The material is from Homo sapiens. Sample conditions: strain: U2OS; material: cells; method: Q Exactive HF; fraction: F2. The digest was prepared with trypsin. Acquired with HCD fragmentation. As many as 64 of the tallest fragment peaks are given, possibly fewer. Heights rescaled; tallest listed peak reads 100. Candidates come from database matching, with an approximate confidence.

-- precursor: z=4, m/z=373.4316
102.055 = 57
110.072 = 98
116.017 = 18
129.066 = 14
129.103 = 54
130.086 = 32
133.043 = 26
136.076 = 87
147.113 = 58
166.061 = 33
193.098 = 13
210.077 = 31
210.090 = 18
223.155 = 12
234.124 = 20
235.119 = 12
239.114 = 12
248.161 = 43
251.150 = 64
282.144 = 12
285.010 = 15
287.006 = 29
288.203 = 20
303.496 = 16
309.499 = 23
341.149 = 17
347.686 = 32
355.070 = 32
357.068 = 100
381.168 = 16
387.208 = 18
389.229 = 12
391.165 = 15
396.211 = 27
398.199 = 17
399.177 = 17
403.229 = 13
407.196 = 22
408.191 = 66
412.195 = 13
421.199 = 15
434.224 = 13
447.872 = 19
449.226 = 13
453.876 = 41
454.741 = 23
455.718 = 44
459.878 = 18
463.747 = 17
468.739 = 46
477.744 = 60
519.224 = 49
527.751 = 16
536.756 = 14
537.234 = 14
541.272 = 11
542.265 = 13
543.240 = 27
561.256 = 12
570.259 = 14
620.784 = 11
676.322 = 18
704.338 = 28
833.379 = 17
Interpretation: IHTGERPYEC[+57.0215]TK, high
Molecular formula: C63H99N19O21S; Precursor error: -0.7 ppm; Explained intensity: 53%; Order not fixed by the main ion series: G4-R6
Labelled peaks: 110.072 is Imm-H | 136.076 is Imm-Y | 408.191 is y3 | 251.150 is b2 | 477.744 is b8²⁺ | 147.113 is y1 | 102.055 is Imm-E | 129.103 is y1-H2O | 519.224 is y4-H2O | 468.739 is b8-H2O²⁺ | 248.161 is y2 | 130.086 is y1-NH3 | 347.686 is b6²⁺ | 396.211 is b7²⁺ | 133.043 is Imm-C(cam) | 387.208 is b7-H2O²⁺ | 459.878 is y11³⁺ | 399.177 is y6²⁺ | 391.165 is y3-NH3 | 570.259 is y9²⁺ | 537.234 is y4 | 542.265 is b9²⁺ | 561.256 is y9-H2O²⁺ | 239.114 is internal-HT | 223.155 is a2 | 620.784 is y10²⁺